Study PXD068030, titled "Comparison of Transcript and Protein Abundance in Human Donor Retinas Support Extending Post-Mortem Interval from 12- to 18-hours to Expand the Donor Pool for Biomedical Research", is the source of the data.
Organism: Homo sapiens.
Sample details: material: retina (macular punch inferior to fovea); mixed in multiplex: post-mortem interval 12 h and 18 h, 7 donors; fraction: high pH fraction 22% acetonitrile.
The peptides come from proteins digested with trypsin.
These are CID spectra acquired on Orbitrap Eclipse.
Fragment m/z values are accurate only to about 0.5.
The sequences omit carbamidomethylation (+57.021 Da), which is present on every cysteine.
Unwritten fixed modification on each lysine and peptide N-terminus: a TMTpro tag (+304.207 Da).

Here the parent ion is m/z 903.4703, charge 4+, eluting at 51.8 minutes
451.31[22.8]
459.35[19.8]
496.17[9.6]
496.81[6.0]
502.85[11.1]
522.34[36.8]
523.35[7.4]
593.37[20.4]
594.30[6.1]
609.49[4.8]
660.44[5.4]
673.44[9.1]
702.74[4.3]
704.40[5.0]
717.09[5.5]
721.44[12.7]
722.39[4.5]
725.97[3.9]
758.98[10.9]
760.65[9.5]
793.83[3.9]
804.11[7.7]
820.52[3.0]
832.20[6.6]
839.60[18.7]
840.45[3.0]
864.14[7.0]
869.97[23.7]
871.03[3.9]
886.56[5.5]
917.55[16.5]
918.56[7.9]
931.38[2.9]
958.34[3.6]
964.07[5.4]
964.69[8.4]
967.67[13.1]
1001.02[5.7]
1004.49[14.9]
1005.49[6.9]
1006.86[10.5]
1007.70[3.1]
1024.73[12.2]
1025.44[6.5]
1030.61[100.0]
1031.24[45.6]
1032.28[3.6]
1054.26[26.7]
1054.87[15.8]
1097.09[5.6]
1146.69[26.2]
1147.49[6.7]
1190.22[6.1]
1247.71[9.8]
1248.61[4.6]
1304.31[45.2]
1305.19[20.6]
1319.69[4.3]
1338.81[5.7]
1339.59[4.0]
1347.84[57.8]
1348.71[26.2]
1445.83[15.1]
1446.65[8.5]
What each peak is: 451.31 (y1); 459.35 (y6 2+); 496.17 (b6 2+); 502.85 (y7 2+); 522.34 (y2); 523.35 (y2 isotope); 593.37 (y3); 594.30 (y3 isotope); 609.49 (b8 2+); 660.44 (y10 2+); 673.44 (b9 2+); 704.40 (y4-NH3); 721.44 (y4); 722.39 (y4 isotope); 760.65 (b11 2+); 820.52 (y5); 839.60 (y14 2+ or b13 2+); 917.55 (y6); 918.56 (y6 isotope); 967.67 (y16 2+ or b15 2+); 1004.49 (y7); 1005.49 (y7 isotope); 1097.09 (b18 2+); 1146.69 (b19 2+); 1190.22 (b20 2+); 1247.71 (b21 2+); 1304.31 (b22 2+); 1319.69 (y10); 1347.84 (b23 2+); 1445.83 (b25 2+)
Sequences that fit:
- ARPSQFPEQSSSAQQN[Deamidated]GSVSDISPVQAAK, favoured